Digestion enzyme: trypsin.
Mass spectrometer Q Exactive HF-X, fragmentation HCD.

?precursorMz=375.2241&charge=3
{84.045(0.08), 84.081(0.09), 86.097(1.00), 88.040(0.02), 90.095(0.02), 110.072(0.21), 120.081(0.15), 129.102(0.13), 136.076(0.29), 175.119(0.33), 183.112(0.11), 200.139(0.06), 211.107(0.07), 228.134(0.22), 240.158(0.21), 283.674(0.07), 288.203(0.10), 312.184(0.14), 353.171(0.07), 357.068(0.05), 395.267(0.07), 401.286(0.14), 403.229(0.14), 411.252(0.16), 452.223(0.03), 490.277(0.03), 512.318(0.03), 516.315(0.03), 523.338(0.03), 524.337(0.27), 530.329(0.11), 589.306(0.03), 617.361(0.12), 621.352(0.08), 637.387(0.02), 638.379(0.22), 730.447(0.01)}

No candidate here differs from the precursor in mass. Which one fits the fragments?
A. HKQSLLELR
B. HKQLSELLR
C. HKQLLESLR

It is B, HKQLSELLR. Matched ions (b and y): 4 for A, 6 for B and 4 for C.

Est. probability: 0.99
Labelled peaks: y1 (175.12), y2 (288.20), y3 (401.29), y4 (530.33), y5 (617.36), y6 (730.45), y4-H2O (512.32), b4-NH3 (490.28), immonium E-H2O (84.05), immonium K-NH3 (84.08), immonium L/I (86.10), immonium H (110.07)